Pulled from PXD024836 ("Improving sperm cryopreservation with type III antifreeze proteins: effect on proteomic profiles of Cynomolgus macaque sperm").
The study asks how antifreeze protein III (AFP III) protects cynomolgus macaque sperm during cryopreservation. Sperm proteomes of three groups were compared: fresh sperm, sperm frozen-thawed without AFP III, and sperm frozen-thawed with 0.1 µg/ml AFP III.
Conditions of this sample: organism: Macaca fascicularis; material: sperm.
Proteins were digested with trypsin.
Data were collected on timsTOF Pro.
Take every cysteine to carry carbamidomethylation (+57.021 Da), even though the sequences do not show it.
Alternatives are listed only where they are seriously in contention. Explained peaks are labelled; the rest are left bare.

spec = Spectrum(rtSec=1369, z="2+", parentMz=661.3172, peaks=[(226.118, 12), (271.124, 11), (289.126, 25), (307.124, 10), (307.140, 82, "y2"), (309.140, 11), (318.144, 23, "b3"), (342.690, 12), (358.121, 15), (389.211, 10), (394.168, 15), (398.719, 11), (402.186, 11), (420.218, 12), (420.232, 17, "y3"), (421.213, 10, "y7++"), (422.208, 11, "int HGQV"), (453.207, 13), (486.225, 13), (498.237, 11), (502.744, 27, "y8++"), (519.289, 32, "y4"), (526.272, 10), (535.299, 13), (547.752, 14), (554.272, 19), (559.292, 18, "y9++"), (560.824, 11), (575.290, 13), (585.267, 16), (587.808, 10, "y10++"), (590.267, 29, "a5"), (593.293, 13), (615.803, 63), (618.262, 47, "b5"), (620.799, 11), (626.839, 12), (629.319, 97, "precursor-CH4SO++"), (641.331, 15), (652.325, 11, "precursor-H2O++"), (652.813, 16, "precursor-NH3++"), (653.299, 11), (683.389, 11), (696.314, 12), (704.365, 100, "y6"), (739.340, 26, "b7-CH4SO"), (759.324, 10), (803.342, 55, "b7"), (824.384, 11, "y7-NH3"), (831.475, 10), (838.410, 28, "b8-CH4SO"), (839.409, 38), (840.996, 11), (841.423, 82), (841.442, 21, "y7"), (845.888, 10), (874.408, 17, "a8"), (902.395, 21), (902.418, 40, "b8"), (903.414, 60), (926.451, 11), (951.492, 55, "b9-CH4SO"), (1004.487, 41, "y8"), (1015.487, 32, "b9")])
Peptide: M[Oxidation]GLYHGQVLCK (0.99)
Modifications: oxidation on M1; Theoretical neutral mass: 1320.6319 Da; Stretches of unproven order: G6-Q7, C10-K11